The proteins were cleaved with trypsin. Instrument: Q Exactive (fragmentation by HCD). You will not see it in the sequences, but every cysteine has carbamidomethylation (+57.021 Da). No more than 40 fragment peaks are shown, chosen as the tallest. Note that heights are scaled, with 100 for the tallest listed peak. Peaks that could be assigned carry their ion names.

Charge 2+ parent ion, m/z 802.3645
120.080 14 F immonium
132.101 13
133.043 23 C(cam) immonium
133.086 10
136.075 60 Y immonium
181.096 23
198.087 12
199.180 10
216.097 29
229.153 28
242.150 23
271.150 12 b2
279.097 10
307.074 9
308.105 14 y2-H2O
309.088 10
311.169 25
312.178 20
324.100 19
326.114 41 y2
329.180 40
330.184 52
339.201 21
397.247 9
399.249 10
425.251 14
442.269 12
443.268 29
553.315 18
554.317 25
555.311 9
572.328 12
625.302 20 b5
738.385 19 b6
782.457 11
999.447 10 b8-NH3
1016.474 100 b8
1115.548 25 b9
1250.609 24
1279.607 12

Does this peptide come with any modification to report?
Modifications to report: none.

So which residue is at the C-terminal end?
F, phenylalanine.

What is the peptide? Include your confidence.
1) RNPQELYDVYCF 0.99

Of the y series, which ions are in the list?
y2.

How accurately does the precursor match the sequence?
The error is +0.5 ppm relative to the theoretical m/z of 802.3641.

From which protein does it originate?
Neurocan core protein (NCAN, O14594), residues 243 to 254.

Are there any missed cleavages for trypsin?
Yes, 1; the enzyme did not cut after R1.